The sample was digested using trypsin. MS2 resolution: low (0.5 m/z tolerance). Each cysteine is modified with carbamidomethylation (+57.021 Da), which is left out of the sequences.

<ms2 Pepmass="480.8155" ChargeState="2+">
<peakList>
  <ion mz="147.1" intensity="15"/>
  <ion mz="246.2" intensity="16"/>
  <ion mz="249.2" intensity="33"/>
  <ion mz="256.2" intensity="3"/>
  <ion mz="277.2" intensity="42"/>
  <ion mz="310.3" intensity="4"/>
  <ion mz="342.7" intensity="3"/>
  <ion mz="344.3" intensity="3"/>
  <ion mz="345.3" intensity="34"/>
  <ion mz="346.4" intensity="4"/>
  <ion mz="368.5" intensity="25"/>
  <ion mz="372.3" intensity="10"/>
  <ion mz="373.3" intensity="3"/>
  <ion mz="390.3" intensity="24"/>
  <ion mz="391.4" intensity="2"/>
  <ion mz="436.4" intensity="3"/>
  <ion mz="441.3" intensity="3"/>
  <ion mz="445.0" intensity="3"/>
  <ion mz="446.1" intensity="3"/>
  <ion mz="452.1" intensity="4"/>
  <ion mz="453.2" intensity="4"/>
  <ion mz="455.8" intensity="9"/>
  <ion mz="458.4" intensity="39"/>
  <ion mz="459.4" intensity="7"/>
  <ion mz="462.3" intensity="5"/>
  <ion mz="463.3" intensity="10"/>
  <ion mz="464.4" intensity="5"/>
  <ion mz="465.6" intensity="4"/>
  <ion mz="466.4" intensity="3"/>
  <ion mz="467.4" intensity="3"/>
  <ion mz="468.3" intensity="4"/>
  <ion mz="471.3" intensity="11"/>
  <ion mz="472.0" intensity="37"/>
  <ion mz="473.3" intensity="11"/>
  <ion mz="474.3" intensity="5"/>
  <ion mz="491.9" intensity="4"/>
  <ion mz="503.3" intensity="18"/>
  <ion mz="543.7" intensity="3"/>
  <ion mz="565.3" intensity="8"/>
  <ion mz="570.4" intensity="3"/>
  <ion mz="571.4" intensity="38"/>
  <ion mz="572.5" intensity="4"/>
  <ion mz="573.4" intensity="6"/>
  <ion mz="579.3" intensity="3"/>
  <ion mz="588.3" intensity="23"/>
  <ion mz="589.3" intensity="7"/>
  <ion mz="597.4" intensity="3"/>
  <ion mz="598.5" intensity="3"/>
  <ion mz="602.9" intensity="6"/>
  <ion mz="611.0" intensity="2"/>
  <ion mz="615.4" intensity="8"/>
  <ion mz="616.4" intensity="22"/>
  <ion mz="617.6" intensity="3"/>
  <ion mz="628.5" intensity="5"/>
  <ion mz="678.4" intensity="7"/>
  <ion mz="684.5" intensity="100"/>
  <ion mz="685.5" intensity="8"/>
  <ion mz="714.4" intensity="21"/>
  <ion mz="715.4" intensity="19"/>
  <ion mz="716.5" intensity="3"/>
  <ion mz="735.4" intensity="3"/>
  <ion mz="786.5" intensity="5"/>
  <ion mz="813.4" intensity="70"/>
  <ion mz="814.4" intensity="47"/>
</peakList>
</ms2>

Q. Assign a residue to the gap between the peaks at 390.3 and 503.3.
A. The separation is 113.0, consistent with leucine or isoleucine (L/I) at residue mass 113.1.

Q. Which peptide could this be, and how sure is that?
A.
  YLLLLVAR (confident)

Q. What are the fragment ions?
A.
mz,ion
246.2,y2
249.2,a2
277.2,b2
345.3,y3
372.3,b3-H2O
373.3,b3-H2O M+1
390.3,b3
391.4,b3 M+1
441.3,y4-NH3
458.4,y4
459.4,y4 M+1
472.0,prec-H2O++
503.3,b4
571.4,y5
572.5,y5 M+1
598.5,b5-H2O
616.4,b5
617.6,b5 M+1
684.5,y6
685.5,y6 M+1
786.5,b7

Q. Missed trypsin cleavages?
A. None.

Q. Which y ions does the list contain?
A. y2, y3, y4, y5 and y6.